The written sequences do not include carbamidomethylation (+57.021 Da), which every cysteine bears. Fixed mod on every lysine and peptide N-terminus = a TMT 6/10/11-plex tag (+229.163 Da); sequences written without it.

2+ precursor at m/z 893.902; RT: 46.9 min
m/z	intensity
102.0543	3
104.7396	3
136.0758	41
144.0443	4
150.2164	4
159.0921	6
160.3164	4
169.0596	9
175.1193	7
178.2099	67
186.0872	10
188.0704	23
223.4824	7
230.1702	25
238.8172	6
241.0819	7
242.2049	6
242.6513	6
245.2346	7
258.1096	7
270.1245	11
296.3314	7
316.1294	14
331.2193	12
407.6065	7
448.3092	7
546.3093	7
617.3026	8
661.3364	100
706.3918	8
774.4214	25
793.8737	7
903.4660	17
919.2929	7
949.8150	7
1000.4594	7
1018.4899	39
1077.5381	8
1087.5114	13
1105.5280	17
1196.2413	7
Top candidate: TTNDLEDSYGQEW (confidence 99%)
PTMs: only the fixed ones; Chemical formula: C74[13C]4H112N17[15N]O30; Calculated monoisotopic mass: 1785.7896 Da; Intensity explained: 58%; Backbone bonds with an ion: 7 of 12; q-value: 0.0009; Measured neutral mass: 1785.789 Da
Peak identities: 102.05 imm. E, 136.08 imm. Y, 159.09 imm. W, 186.09 internal GQ, 230.17 intact tag, 258.11 internal QE, 316.13 y2-H2O, 331.22 b1, 546.31 b3, 661.34 b4, 774.42 b5, 903.47 b6, 1018.49 b7, 1087.51 b8-H2O, 1105.53 b8

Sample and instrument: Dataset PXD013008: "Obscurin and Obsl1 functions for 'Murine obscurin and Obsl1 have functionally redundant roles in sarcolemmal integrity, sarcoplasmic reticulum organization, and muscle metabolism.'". The specimen is from Mus musculus. Sample details: run type: fraction series; material: tibialis anterior muscle. Proteolysis was carried out with trypsin. The spectra come from LTQ Orbitrap Elite, and fragmentation was by HCD.